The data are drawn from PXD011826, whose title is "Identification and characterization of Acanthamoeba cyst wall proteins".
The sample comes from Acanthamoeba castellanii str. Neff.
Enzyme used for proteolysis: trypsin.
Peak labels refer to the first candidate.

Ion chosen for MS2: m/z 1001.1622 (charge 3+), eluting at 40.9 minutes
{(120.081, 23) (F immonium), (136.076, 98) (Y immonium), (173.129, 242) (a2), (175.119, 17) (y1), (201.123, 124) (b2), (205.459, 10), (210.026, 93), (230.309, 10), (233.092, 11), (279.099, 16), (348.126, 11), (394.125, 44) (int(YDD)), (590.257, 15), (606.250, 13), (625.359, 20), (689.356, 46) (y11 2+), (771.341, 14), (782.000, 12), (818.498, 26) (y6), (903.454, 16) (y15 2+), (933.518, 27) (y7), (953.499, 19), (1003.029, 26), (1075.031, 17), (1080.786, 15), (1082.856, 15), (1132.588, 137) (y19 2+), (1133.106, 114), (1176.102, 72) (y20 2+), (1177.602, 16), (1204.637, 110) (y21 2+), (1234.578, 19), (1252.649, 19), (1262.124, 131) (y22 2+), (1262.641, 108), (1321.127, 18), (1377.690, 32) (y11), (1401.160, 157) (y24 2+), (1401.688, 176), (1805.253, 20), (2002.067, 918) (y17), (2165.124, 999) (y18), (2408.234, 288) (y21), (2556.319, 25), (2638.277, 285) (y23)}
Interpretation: TVYDDGSVYPVSLLDITDDDIINRFR - good, 90%
PTMs: none; Elemental formula: C133H205N33O46; Calculated mass: 3000.4716 Da; Error: -2.3 ppm; Share of listed intensity explained: 82%; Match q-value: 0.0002; From protein: Ribosomal protein L10, putative (ACA1_271380, L8GPQ3); Taxon: Acanthamoeba castellanii; Neutral mass: 3000.465 Da; Residues whose order the peaks leave open: T1-V2, P10-V11, S12-D15, I16-D19, I21-F25